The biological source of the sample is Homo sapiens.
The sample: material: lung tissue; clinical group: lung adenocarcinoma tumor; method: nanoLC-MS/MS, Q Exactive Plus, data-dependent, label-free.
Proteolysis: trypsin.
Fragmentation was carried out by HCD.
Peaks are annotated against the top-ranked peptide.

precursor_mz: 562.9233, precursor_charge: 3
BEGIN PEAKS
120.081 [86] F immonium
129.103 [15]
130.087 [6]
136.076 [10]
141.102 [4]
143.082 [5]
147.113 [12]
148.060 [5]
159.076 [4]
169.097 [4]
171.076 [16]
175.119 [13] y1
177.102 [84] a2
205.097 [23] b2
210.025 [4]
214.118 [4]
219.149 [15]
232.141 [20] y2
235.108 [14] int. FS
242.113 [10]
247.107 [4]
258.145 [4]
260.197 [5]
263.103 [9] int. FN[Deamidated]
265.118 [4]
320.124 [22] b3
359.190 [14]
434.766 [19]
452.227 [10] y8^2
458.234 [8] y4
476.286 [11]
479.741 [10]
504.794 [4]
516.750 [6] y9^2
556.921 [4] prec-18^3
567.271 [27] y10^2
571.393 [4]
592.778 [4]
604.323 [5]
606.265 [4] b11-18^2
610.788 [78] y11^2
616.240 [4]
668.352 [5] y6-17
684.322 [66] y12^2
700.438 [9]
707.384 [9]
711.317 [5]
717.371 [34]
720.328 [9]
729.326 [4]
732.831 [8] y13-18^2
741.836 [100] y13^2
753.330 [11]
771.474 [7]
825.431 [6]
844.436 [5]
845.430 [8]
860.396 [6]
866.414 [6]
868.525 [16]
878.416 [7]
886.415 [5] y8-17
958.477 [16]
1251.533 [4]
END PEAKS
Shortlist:
1. GFN[Deamidated]FSTESMARPEGR | 0.99
Chemical formula: C71H107N21O25S
Matched intensity: 62%
Cleavages seen: 9 of 14
Protein: Glutathione hydrolase 5 proenzyme (GGT5, P36269)
Protein positions: 301-315
Order not fixed by the main ion series: G1-F2, S8-R11, P12-E13